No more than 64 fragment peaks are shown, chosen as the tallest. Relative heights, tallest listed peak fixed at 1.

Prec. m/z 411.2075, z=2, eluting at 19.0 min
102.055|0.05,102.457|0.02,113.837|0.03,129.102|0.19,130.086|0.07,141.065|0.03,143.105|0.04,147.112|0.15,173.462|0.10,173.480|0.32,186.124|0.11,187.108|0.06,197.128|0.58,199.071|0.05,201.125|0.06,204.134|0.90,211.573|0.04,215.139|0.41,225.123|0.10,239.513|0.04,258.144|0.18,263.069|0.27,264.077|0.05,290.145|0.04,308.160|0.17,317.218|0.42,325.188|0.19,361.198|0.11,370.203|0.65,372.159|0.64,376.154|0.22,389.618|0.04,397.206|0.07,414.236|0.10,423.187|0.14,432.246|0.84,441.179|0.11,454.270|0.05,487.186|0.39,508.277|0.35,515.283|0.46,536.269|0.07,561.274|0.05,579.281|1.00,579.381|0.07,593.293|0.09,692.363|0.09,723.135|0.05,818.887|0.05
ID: ELM[Oxidation]DLGK
How sure: firm
Calculated mass: 820.4001 Da; Explained intensity: 65%; Cleavages seen: 6 of 6; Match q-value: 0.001; Measured neutral mass: 820.400 Da
Peak identities:
ion	m/z
y1	147.112
y2	204.134
y3	317.218
y4	432.246
y5	579.281
y5^2	290.145
y6	692.363
y1-H2O	129.102
y1-NH3	130.086
y2-H2O	186.124
y2-NH3	187.108
y4-H2O	414.236
y5-CH4SO	515.283
y5-H2O	561.274
y5-CH4SO^2	258.144
b2-H2O	225.123
b3-H2O	372.159
b4-H2O	487.186
a1	102.055
a2	215.139
internal M[Oxidation]D	263.069
internal LM[Oxidation]D	376.154

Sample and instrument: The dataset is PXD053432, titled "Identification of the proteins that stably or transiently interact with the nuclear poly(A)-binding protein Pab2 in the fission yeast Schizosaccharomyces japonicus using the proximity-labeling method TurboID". Material from Schizosaccharomyces japonicus was analysed. Conditions of this sample: material: vegetative cells; genotype: parental strain (untagged); treatment: no bait (parental control); extract: streptavidin enrichment of biotinylated proteins. Protein digestion was performed with trypsin. The instrument in this experiment was Orbitrap Fusion; ions were fragmented by HCD.